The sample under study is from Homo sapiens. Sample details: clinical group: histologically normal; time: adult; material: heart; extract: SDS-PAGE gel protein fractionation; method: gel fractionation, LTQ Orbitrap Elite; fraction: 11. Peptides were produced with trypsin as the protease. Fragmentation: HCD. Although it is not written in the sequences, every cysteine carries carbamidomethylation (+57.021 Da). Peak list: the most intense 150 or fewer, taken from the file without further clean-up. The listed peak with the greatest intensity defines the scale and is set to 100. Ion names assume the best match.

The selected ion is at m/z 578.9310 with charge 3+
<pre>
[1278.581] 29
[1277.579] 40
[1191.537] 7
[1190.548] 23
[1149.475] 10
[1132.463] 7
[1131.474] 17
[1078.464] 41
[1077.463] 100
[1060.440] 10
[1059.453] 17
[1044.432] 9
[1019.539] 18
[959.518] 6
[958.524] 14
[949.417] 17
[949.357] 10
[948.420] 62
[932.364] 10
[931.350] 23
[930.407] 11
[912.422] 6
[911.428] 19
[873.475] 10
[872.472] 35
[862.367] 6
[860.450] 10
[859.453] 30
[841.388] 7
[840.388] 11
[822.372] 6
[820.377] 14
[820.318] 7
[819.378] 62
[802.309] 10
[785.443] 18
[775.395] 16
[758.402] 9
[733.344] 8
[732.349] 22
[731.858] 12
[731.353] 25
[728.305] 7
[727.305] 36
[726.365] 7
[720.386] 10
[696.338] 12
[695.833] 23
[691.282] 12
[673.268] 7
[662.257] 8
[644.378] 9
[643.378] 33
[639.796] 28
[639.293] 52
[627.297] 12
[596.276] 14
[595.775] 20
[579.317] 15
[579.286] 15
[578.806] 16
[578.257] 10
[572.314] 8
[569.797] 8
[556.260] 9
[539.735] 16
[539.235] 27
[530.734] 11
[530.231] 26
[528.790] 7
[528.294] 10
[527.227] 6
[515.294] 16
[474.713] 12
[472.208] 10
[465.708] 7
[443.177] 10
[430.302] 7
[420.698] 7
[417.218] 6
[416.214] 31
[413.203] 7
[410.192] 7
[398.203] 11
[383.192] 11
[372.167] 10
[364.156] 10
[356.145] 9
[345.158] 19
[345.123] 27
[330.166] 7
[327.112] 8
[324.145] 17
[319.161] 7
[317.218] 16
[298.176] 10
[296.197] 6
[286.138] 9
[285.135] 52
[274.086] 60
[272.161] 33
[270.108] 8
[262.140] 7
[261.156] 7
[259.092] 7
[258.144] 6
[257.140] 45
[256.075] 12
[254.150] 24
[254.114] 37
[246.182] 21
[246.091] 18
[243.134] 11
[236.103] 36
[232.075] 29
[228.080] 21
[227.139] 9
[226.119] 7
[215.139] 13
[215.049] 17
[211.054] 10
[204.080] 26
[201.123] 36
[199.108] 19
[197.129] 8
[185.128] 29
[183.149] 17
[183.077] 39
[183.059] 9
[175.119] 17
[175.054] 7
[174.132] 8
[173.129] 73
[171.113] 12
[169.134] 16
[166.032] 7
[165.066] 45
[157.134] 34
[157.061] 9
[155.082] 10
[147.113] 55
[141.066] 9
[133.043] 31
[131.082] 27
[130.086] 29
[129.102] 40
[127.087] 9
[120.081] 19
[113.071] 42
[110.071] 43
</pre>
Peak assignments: y1+ (147.11) | y2+ (262.14) | y3+ (319.16) | y4+ (416.21) | y5+ (572.31) | y7+ (819.38) | y7++ (410.19) | y8+ (948.42) | y8++ (474.71) | y9+ (1077.46) | y9++ (539.24) | y10+ (1190.55) | y10++ (595.78) | y11+ (1277.58) | y11++ (639.29) | y12++ (695.83) | y13++ (731.35) | b2+ (274.09) | b3+ (345.12) | y1-H2O+ (129.10) | y1-NH3+ (130.09) | y4-H2O+ (398.20) | y8-H2O+ (930.41) | y8-H2O++ (465.71) | y9-H2O+ (1059.45) | y9-NH3+ (1060.44) | y9-H2O++ (530.23) | b2-H2O+ (256.08) | b3-H2O+ (327.11) | b5-H2O+ (527.23) | a2+ (246.09) | internal ALS-H2O (254.15) | internal PGD (270.11) | internal ALS (272.16) | internal SIE (330.17) | internal CAL (345.16) | imm. C(cam) (133.04) | y4+ 13C (417.22) | y9-H2O++ 13C (530.73) | y9++ 13C (539.74) | y10++ 13C (596.28) | y11++ 13C (639.80) | y12++ 13C (696.34) | y13++ 13C (731.86) | y7+ 13C (820.38) | y8+ 13C (949.42) | y9+ 13C (1078.46) | y11+ 13C (1278.58)
Ranked matches:
1. [Acetyl]-ACALSIEESCRPGDK (confidence 0.99)
Mods: acetylation on the N-terminus; Explained intensity: 41%; Bond coverage: 12 of 14; Precursor neutral mass: 1733.771 Da; Stretches of unproven order: A1-C2, S9-C10